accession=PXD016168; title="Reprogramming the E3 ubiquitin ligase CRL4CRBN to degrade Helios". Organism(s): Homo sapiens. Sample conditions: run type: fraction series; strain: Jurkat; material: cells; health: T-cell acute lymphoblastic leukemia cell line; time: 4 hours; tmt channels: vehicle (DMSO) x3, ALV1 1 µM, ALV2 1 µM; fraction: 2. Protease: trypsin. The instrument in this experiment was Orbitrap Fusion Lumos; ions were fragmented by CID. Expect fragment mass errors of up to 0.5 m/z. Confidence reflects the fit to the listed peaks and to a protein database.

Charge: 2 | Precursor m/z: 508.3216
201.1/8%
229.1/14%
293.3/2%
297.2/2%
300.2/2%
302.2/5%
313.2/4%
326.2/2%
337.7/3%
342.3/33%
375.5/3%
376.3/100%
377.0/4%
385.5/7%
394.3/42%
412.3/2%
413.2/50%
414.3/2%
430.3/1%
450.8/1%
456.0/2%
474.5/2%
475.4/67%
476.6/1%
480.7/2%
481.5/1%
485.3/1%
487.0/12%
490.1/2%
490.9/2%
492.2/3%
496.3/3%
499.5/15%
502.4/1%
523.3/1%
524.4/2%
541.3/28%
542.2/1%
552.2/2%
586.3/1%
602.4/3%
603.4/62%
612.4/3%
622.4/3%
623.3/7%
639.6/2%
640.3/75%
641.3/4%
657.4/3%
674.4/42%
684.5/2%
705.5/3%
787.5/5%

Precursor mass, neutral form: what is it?
Neutral mass: 1014.629 Da; formula: (m/z − 1.00728) × 2.

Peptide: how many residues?
It contains 7 residues.

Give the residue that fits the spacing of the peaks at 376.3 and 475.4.
The difference is 99.1, which corresponds to valine (V), residue mass 99.1.

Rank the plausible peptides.
DILAQVK[TMT6plex]
Estimated confidence: almost certain

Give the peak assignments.
376.3 [y1]; 475.4 [y2]; 603.4 [y3]; 674.4 [y4]; 337.7 [y4^2+]; 787.5 [y5]; 394.3 [y5^2+]; 229.1 [b2]; 342.3 [b3]; 413.2 [b4]; 541.3 [b5]; 640.3 [b6]; 657.4 [y4-17]; 524.4 [b5-17]; 622.4 [b6-18]; 623.3 [b6-17]; 201.1 [a2]; 612.4 [a6]; 499.5 [precursor-18^2+]; 414.3 [b4 13C]; 542.2 [b5 13C]; 641.3 [b6 13C]

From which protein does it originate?
Insulin-like growth factor 2 mRNA-binding protein 1 (IGF2BP1, Q9NZI8), residues 555 to 561; it is shared, with other genes numbering 1.

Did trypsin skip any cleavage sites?
No missed cleavages.

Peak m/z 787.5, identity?
m/z 787.5 is assigned as y5, that is, the last 5 residues (LAQVK), charge 1+.

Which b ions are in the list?
b2, b3, b4, b5 and b6.